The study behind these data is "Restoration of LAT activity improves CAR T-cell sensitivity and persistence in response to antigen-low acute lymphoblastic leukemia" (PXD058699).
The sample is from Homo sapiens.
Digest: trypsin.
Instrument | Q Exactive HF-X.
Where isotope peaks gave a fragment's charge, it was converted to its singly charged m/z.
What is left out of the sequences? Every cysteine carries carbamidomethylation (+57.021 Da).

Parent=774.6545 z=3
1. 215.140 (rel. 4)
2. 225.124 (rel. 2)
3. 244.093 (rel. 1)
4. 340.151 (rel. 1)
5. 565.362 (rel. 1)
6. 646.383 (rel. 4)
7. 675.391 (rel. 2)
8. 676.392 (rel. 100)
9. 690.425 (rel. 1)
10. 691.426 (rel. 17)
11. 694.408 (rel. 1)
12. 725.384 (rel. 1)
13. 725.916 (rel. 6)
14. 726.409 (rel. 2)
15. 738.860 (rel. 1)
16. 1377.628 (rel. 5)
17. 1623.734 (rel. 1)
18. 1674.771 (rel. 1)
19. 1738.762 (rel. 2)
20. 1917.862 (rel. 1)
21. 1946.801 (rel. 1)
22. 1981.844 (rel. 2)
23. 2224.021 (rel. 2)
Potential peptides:
- ELDQDM(+15.99)VT(+79.97)EDEDDPGSHK(+4.03)R(+6.02) (confidence 0.85)
Elemental formula: C82[13C]6H135[2H]4N26O43PS
Calculated mass: 2320.9400 Da
Matched intensity: 22%
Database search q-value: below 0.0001
Protein: Bromodomain adjacent to zinc finger domain protein 1A (BAZ1A, Q9NRL2)
Stretches of unproven order: E1-D13, P14-R19
Labelled peaks:
  215.140 a2+
  225.124 b2-H2O+
  340.151 b3-H2O+
  691.426 y6+
  738.860 y13-H3PO4++
  1377.628 y12-H3PO4+
  1623.734 y14-H3PO4+
  1738.762 y15-H3PO4+
  1946.801 y16-H2O+
  1981.844 y17-H3PO4+